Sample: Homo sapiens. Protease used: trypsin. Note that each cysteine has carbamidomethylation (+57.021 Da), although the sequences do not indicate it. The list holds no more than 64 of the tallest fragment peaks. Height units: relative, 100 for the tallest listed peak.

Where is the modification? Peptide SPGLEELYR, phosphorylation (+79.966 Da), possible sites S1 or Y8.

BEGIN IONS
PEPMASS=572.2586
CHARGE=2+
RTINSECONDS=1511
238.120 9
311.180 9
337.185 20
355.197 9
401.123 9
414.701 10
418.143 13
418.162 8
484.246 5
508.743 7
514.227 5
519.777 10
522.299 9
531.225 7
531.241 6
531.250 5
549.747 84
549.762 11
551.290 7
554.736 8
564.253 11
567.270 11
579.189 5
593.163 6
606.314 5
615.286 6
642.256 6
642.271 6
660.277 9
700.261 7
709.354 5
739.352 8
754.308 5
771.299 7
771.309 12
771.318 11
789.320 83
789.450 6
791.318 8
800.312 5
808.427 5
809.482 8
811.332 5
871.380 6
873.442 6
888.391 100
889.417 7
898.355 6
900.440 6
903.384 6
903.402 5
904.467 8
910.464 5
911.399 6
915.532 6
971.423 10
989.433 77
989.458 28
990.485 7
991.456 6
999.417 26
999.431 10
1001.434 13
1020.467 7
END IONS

Y8 is the modified position, so the peptide reads SPGLEELY(+79.97)R. Supporting ion data: y2 at 418.143, y4 at 660.277 and y5 at 789.320. Fit: Y8, not S1.

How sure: firm
What each peak is: b4-H2O (337.185), b4 (355.197), y2-NH3 (401.123), y2 (418.143), b5 (484.246), y3 (531.241), y4-H2O (642.271), y4 (660.277), y5-H2O (771.309), y5 (789.320)